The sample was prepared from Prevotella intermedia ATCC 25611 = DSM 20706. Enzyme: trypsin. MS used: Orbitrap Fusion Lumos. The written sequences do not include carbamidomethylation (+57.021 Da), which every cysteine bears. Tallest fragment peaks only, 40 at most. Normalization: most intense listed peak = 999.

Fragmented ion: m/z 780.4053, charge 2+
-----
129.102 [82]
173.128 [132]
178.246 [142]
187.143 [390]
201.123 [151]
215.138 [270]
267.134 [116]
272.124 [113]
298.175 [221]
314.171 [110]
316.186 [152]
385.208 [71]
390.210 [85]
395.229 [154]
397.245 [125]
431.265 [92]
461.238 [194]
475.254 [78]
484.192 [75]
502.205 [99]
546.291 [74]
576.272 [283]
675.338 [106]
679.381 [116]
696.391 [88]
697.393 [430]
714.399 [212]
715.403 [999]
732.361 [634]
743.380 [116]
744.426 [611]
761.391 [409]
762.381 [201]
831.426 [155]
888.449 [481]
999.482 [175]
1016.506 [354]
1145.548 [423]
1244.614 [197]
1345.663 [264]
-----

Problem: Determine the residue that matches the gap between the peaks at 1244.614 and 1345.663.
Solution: Difference 101.049, in line with threonine (T) (residue mass 101.048).

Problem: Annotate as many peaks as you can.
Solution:
390.210,y3 +TNR
576.272,y5 +GE
675.338,y6 +V
732.361,y7 +G
831.426,y8 +V
888.449,y9 +G
1016.506,y10 +Q
1145.548,y11 +E
1244.614,y12 +V
1345.663,y13 +T
215.138,b2 +TI
316.186,b3 +T
999.482,y10-NH3
298.175,b3-H2O
397.245,b4-H2O
187.143,a2
173.128,TV-CO internal
201.123,TV internal

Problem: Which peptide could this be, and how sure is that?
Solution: TITVEQGVGVGETNR (very high, 99%)